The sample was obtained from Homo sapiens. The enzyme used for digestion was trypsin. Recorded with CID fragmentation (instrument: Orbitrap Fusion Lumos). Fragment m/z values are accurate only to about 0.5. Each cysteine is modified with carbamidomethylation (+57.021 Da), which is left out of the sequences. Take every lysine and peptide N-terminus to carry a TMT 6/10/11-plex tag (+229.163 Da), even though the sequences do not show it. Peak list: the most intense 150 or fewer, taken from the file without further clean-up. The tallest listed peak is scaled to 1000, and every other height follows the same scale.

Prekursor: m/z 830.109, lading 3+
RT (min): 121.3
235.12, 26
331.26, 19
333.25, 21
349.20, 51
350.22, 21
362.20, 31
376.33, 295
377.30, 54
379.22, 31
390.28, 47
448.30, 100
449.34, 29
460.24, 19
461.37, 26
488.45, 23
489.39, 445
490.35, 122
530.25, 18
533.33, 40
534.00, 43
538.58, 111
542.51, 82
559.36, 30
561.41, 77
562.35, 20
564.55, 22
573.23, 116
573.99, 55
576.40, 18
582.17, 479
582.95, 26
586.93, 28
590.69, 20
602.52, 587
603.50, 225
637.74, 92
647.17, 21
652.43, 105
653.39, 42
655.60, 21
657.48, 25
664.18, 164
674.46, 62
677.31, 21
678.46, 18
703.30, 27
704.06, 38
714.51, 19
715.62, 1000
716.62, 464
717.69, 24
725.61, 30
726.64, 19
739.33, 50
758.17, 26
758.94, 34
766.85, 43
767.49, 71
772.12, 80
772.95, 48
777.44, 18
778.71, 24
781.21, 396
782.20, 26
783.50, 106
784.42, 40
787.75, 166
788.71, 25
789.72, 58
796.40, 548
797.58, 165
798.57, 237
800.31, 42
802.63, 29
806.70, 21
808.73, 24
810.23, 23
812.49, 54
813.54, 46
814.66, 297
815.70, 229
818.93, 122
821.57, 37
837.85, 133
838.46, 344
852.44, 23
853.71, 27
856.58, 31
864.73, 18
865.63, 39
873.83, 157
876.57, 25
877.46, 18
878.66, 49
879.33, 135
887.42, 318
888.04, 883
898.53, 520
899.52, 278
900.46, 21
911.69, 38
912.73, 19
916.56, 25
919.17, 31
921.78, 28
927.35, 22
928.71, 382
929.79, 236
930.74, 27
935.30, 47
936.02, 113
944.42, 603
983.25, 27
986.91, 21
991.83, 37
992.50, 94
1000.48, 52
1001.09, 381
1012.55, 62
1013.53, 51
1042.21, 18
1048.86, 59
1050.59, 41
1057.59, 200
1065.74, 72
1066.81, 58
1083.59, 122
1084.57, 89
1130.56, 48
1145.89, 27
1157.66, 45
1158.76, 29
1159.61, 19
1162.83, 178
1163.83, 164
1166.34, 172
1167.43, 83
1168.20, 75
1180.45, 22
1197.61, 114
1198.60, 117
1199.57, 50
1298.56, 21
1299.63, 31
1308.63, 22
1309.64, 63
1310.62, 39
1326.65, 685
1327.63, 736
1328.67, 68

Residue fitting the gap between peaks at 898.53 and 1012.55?
The gap amounts to 114.02; the matching residue is asparagine (N) at residue mass 114.04.

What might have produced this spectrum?
CVYMDNANEPHNVIILK (very high)

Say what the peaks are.
y(1) = 376.33; y(1) M+1 = 377.30; b(1) = 390.28; a(2) = 461.37; y(2) or b(2) = 489.39; b(7)^2+ = 542.51; y(8)^2+ = 582.17; y(3) = 602.52; y(3) M+1 = 603.50; b(3) = 652.43; b(3) M+1 = 653.39; b(9)^2+ = 664.18; y(4) = 715.62; y(4) M+1 = 716.62; b(11)^2+ = 781.21; b(4) = 783.50; b(4) M+1 = 784.42; y(12)^2+ = 796.40; y(5) = 814.66; b(12)^2+ = 837.85; b(13)^2+ = 887.42; b(5) = 898.53; b(5) M+1 = 899.52; y(6)-NH3 = 911.69; y(6)-NH3 M+1 = 912.73; y(6) = 928.71; y(6) M+1 = 929.79; b(14)^2+ = 944.42; b(6) = 1012.55; b(6) M+1 = 1013.53; y(7) = 1065.74; y(7) M+1 = 1066.81; b(7) = 1083.59; b(7) M+1 = 1084.57; y(8) = 1162.83; y(8) M+1 = 1163.83; b(8) = 1197.61; b(9) = 1326.65

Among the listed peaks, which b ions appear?
b1, b3, b4, b5, b6, b7, b8, b9, b11, b12, b13 and b14.

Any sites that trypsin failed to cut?
The peptide contains none.

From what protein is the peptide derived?
Zinc finger ZZ-type and EF-hand domain-containing protein 1 (ZZEF1, O43149), residues 2261 to 2277.

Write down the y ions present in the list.
y1, y3, y4, y5, y6, y7, y8 and y12.